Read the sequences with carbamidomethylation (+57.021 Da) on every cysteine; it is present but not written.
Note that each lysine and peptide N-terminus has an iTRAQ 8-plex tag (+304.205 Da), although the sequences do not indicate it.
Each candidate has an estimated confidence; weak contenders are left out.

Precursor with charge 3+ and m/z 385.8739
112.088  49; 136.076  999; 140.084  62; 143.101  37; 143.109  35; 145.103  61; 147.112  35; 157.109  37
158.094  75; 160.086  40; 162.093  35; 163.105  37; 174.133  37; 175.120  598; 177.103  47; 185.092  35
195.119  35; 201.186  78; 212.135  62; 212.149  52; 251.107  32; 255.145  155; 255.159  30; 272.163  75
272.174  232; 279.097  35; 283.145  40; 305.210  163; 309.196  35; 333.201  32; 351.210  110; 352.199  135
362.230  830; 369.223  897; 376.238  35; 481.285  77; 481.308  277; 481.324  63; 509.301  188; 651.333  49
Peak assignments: y1 175.120; y2 272.174; y3 369.223; b1 362.230; b2 509.301; y1-H2O 157.109; y1-NH3 158.094; y2-NH3 255.145; y3-H2O 351.210; y3-NH3 352.199; a2 481.308; internal-YD 279.097; imm. R-NH3 112.088; imm. Y 136.076; intact tag 305.210
Peptide: GFYDPPR
Confidence: firm, 98%
Close rivals: none found
Explained intensity: 81%
Backbone bonds with an ion: 5 of 6
Protein: RRM domain-containing protein (HNRNPH3, A0ABI7ZBL6)
Protein's organism: Felis catus

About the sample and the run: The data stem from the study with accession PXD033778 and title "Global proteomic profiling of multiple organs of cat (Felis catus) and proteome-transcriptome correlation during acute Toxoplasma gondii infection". The sample under study is from Felis catus. Sample details: time: 7 days post-infection. Proteins were subjected to digestion with trypsin. MS instrument: TripleTOF 5600.